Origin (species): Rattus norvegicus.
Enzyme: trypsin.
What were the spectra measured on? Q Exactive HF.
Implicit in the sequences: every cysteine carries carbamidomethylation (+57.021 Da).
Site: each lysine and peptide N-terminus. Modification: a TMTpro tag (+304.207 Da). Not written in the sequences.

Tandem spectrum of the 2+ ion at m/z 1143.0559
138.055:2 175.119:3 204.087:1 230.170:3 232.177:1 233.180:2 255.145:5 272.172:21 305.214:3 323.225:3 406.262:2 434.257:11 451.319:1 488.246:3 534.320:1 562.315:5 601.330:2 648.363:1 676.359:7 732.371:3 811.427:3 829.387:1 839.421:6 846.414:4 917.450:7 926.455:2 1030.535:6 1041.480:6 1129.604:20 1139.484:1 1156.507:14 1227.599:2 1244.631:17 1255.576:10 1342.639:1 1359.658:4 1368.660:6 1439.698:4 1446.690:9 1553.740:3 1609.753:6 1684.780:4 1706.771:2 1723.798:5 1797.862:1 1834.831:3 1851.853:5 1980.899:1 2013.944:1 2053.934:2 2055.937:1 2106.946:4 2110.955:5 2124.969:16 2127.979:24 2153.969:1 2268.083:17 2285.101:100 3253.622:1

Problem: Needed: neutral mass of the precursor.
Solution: It is 2284.097 Da, since (m/z − 1.00728) × 2 gives that value.

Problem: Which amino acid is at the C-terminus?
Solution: Arginine, R.

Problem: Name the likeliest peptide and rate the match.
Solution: EQNYSDDVLANMISEPR, probability 99%

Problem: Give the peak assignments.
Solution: 175.12 (y1), 255.15 (y2-NH3), 272.17 (y2), 305.21 (cleaved tag), 406.26 (a1), 434.26 (b1), 488.25 (y4), 534.32 (a2), 562.32 (b2), 601.33 (y5), 648.36 (a3), 676.36 (b3), 732.37 (y6), 811.43 (a4), 829.39 (y7-NH3), 839.42 (b4), 846.41 (y7), 917.45 (y8), 926.46 (b5), 1030.54 (y9), 1041.48 (b6), 1129.60 (y10), 1139.48 (b7-NH3), 1156.51 (b7), 1227.60 (y11-NH3), 1244.63 (y11), 1255.58 (b8), 1342.64 (y12-NH3), 1359.66 (y12), 1368.66 (b9), 1439.70 (b10), 1446.69 (y13), 1553.74 (b11), 1609.75 (y14), 1684.78 (b12), 1706.77 (y15-NH3), 1723.80 (y15), 1797.86 (b13), 1834.83 (y16-NH3), 1851.85 (y16), 2013.94 (b15), 2285.10 (prec)

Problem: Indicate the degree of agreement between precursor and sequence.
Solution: Calculation gives m/z 1143.0556, hence an error of +0.3 ppm.